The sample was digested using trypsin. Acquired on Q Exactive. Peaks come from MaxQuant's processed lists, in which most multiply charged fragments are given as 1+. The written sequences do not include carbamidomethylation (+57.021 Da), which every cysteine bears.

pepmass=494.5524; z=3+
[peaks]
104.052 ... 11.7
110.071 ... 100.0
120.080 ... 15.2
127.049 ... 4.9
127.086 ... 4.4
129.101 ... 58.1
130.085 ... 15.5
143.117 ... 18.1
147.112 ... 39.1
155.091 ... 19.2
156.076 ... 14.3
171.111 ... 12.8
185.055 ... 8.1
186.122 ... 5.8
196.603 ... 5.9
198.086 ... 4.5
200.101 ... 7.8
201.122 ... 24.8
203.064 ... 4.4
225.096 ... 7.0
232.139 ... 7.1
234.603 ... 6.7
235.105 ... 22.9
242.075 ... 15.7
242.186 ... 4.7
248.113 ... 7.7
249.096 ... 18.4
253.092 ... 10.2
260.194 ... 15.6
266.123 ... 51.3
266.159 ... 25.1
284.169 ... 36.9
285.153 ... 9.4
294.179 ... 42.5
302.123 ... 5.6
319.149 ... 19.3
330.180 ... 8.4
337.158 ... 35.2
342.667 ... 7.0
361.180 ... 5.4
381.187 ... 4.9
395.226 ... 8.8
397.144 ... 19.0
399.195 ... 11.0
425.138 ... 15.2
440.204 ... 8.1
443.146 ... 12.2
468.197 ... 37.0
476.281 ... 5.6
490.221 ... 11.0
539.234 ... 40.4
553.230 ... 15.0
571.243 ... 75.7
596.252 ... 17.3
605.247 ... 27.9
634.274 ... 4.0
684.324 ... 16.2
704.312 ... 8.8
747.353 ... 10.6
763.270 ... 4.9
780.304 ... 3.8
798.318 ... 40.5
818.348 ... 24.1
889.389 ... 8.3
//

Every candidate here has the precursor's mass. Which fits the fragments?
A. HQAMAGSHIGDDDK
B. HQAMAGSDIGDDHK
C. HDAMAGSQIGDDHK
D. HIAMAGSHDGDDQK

Chosen: B (HQAMAGSDIGDDHK). The counts of b and y ions that match are 7 for A, 14 for B, 10 for C and 1 for D.

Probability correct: 99%
Matched peaks:
  110.07 imm(H)
  571.24 y5
  129.10 y1-H2O
  266.12 b2
  798.32 b8
  539.23 b5
  147.11 y1
  468.20 b4
  284.17 y2
  337.16 b3
  266.16 y2-H2O
  319.15 b3-H2O
  249.10 b2-NH3
  143.12 int(IG-CO)
  596.25 b6
  684.32 y6
  130.09 y1-NH3
  425.14 int(GDDH)
  553.23 y5-H2O
  171.11 int(IG)
  104.05 imm(M)
  399.20 y3
  253.09 int(DH)
  440.20 a4
  185.06 int(SD-H2O)
  200.10 y3(2+)
  248.11 b2-H2O
  342.67 y6(2+)
  225.10 int(DH-CO)
  234.60 b4(2+)
  381.19 y3-H2O
  203.06 int(SD)
  780.30 b8-H2O